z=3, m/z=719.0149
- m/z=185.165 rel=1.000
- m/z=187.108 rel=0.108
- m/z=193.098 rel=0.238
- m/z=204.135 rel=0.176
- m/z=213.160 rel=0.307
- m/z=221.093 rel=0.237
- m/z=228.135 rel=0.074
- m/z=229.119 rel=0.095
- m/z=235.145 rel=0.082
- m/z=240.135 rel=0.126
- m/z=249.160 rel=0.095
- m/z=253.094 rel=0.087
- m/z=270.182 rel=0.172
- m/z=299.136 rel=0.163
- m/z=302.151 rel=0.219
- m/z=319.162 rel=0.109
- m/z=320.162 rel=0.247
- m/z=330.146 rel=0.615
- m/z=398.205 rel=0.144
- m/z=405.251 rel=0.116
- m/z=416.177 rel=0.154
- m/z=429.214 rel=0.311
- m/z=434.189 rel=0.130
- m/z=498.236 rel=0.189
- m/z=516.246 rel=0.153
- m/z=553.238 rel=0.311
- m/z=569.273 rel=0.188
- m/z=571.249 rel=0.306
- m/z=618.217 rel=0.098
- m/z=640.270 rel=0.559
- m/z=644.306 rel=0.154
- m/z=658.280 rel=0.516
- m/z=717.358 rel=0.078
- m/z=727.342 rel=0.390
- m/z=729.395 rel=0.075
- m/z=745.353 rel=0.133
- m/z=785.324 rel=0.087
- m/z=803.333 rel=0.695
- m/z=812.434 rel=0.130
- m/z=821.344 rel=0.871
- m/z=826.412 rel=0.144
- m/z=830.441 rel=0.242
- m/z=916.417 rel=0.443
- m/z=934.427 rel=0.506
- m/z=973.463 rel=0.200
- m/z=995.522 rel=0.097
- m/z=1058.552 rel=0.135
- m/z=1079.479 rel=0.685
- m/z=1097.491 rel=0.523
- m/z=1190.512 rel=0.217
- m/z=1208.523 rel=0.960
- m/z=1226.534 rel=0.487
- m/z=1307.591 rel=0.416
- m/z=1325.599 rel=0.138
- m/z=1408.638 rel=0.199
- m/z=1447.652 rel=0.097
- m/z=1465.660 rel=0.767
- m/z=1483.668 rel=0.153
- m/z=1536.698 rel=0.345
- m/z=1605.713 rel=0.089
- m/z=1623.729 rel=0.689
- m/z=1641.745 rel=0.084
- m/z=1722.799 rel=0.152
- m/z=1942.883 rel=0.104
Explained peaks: 204.135 = y2; 319.162 = y3; 434.189 = y4; 571.249 = y5; 658.280 = y6; 821.344 = y7; 934.427 = y8; 1097.491 = y9; 1226.534 = y10; 1325.599 = y11; 1408.638 = y12; 1465.660 = y13; 1536.698 = y14; 1623.729 = y15; 1722.799 = y16; 1942.883 = y18; 213.160 = b2; 270.182 = b3; 830.441 = b9; 1058.552 = b11; 187.108 = y2-NH3; 416.177 = y4-H2O; 553.238 = y5-H2O; 640.270 = y6-H2O; 803.333 = y7-H2O; 916.417 = y8-H2O; 1079.479 = y9-H2O; 1208.523 = y10-H2O; 1307.591 = y11-H2O; 1447.652 = y13-H2O; 1605.713 = y15-H2O; 729.395 = b8-H2O; 812.434 = b9-H2O; 185.165 = a2; 193.098 = internal GY-CO; 221.093 = internal GY; 229.119 = internal VE; 240.135 = internal GT(-h2o)V; 253.094 = internal HD; 299.136 = internal SAGT(-h2o); 320.162 = internal VGY
ID: LVGYVSAGT(-h2o)VEYLYSHDDGK (40%) / LVGYVSAGTVE(-h2o)YLYSHDDGK (20%) / LVGYVSAGTVEYLYS(-h2o)HDDGK (20%)
Positional isomers that this scan does not fully resolve.
Protein: Acetyl-CoA carboxylase (ACC1, Q00955)
Protein positions: 355-374
Organism: Saccharomyces cerevisiae
Neutral mass: 2154.023 Da

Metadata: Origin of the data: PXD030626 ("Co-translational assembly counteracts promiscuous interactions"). The sample was prepared from Saccharomyces cerevisiae. Recorded for this sample: material: affinity pull-down eluate. Digestion of the proteins employed trypsin. Spectra were acquired on Orbitrap Fusion Lumos. Charge deconvolution was applied to those fragments whose charge was readable.